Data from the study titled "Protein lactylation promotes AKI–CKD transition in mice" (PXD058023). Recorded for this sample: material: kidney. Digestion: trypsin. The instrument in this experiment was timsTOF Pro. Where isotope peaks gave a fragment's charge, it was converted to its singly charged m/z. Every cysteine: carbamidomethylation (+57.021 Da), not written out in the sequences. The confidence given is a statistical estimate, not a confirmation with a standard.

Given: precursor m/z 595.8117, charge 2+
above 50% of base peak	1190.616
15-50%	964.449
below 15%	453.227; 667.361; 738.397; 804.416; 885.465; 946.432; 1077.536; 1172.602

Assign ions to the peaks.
{"y(3)": 453.227, "y(4)": 667.361, "y(5)": 804.416, "y(6)": 964.449, "y(7)": 1077.536, "b(5)": 738.397, "b(6)": 885.465, "p": 1190.616}

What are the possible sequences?
ILCHK[+86.0368]FMR [fairly high, 90%]

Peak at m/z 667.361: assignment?
The identity of the m/z 667.361 peak is y(4): the last 4 residues (KFMR), charge 1+.

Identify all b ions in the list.
b5 and b6.

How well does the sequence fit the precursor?
The theoretical value, m/z 595.8123, yields a relative error of -1.0 ppm.

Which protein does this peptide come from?
Actin-related protein 2/3 complex subunit 4 (Arpc4, P59999), residues 85 to 92.